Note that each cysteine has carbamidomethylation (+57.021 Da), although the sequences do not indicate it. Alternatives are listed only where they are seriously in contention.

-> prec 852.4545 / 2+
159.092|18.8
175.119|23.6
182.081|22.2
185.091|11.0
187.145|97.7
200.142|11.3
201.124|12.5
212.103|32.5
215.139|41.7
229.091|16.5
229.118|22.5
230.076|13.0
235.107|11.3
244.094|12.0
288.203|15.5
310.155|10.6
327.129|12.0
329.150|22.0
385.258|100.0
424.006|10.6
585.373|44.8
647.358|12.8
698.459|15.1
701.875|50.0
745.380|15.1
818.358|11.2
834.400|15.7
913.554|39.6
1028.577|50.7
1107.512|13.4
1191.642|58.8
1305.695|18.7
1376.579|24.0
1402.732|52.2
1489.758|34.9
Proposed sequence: TLSPNYDSQISIPLR (confident, 99%)
Precursor error: +3.2 ppm; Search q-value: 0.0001; Precursor neutral mass: 1702.894 Da
Ions assigned: 175.119: y1+; 185.091: int. SP; 187.145: a2+; 201.124: int. LS; 212.103: int. PN; 215.139: b2+; 288.203: y2+; 385.258: y3+; 585.373: y5+; 698.459: y6+; 701.875: y12++; 745.380: y13++; 913.554: y8+; 1028.577: y9+; 1191.642: y10+; 1305.695: y11+; 1402.732: y12+; 1489.758: y13+

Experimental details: Sample details: organism: Plasmodium falciparum; strain: NF54; extract: streptavidin pull-down of biotinylated proteins; method: nanoLC-MS/MS Orbitrap Exploris 480 DDA positive mode. The proteins were cleaved with trypsin. The experiment used HCD for fragmentation.